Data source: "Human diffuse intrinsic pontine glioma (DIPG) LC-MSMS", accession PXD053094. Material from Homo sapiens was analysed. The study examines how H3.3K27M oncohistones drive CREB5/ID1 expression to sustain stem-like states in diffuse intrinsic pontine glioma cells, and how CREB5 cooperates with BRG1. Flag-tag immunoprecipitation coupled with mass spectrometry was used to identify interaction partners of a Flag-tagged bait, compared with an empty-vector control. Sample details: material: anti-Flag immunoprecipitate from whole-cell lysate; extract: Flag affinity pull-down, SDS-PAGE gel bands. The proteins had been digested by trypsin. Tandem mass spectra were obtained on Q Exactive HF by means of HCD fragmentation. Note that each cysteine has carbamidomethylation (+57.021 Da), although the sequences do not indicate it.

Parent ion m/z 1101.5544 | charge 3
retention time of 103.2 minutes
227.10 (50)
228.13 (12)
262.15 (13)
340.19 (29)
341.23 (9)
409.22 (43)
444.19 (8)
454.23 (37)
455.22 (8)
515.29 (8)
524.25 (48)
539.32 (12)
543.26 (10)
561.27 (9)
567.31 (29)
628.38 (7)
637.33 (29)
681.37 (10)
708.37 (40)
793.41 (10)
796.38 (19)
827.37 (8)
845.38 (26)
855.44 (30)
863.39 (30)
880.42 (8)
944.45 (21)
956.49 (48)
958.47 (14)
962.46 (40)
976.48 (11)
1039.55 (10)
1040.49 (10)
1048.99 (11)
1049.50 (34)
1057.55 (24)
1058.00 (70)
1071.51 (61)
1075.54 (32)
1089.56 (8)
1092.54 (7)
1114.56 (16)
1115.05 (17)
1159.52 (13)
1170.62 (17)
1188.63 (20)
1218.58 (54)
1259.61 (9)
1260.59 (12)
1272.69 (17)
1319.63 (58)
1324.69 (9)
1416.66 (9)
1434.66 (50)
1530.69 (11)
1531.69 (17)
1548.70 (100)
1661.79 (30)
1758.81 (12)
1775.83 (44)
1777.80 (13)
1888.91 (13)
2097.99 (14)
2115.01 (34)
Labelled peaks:
ion	m/z
y2	262.15
y3	409.22
y4	524.25
y5	637.33
y6	708.37
y7	855.44
y8	956.49
y9	1071.51
y10	1218.58
y11	1319.63
y12	1434.66
y13	1548.70
y14	1661.79
y15	1775.83
y16	1888.91
y18	2115.01
y18++	1058.00
y19++	1114.56
b6	561.27
b9	863.39
b10	962.46
b11	1075.54
b12	1188.63
y12-H2O	1416.66
y13-H2O	1530.69
y13-NH3	1531.69
y15-NH3	1758.81
y18-NH3	2097.99
y18-H2O++	1048.99
y18-NH3++	1049.50
b6-H2O	543.26
b9-H2O	845.38
b10-H2O	944.45
b11-H2O	1057.55
b12-H2O	1170.62
PE internal	227.10
QV internal	228.13
IPE internal	340.19
PEIN internal	454.23
PEINL internal	567.31
ID: VSMATASSQVLIPEINLNDTFDTFALDFSR (0.99)
Molecular formula: C146H228N36O49S
Calculated mass: 3301.6177 Da
Mass error: +7.2 ppm
Explained intensity: 83%
Backbone bonds with an ion: 20 of 29
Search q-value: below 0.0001
Precursor neutral mass: 3301.641 Da